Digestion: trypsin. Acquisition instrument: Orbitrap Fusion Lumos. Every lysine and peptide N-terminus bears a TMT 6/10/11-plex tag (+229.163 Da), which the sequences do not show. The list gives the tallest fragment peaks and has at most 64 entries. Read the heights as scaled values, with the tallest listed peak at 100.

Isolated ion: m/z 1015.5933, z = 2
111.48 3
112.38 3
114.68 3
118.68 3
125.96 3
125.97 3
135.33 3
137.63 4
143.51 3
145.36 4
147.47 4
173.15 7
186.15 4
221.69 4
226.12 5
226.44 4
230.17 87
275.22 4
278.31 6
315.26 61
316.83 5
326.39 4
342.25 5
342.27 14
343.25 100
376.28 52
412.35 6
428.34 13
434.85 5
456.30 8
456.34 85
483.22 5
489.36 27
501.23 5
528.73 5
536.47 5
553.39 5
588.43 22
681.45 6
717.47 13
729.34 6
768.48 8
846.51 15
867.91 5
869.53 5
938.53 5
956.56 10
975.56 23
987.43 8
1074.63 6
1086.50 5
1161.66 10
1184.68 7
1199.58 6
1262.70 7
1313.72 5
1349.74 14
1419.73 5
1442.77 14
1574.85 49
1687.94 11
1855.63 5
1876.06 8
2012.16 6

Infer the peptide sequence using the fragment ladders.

With a charge of 2+, the precursor at m/z 1015.5933 amounts to 2029.172 Da as a neutral molecule.

y series, C-terminal end first, starting from the mass of water plus a proton (19.018):
y1 376.28: +357.26 = K(+229.16)
y2 489.36: +113.08 = L/I
y3 588.43: +99.07 = V
y4 717.47: +129.04 = E
y5 846.51: +129.04 = E
y6 975.56: +129.05 = E
y7 1074.63: +99.07 = V
y8 1161.66: +87.03 = S
y9 1262.70: +101.04 = T
y10 1349.74: +87.04 = S
y12 1574.85: +225.11 = a gap that could be P + Q
y13 1687.94: +113.09 = L/I
From the last y ion to the whole peptide (MH+): 342.24 = L/I with the terminal +229.16

b fragments, read from the N-terminus, starting with one proton (1.007):
b1 343.25: +342.24 = L/I with the terminal +229.16
b2 456.34: +113.09 = L/I
b3 553.39: +97.05 = P
b4 681.45: +128.06 = Q
b5 768.48: +87.03 = S
b6 869.53: +101.05 = T
b7 956.56: +87.03 = S
b9 1184.68: +228.12 = a gap that could be D + L/I, or E + V
b10 1313.72: +129.04 = E
b11 1442.77: +129.05 = E
From the final b ion to the full peptide (MH+, water subtracted): 569.40 = a stretch that the mass alone does not identify

The peptide matched here is ILPQSTSVEEEVLK; its mass is calculated as 2029.171 Da. The ladders do not distinguish L from I.

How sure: 99%
Peaks accounted for: 226.12 is internal PQ, 230.17 is intact tag, 315.26 is a1, 343.25 is b1, 376.28 is y1, 428.34 is a2, 456.34 is b2, 489.36 is y2, 501.23 is internal PQSTS, 553.39 is b3, 588.43 is y3, 681.45 is b4, 717.47 is y4, 768.48 is b5, 846.51 is y5, 869.53 is b6, 956.56 is b7, 975.56 is y6, 1074.63 is y7, 1161.66 is y8, 1184.68 is b9, 1262.70 is y9, 1313.72 is b10, 1349.74 is y10, 1442.77 is b11, 1574.85 is y12, 1687.94 is y13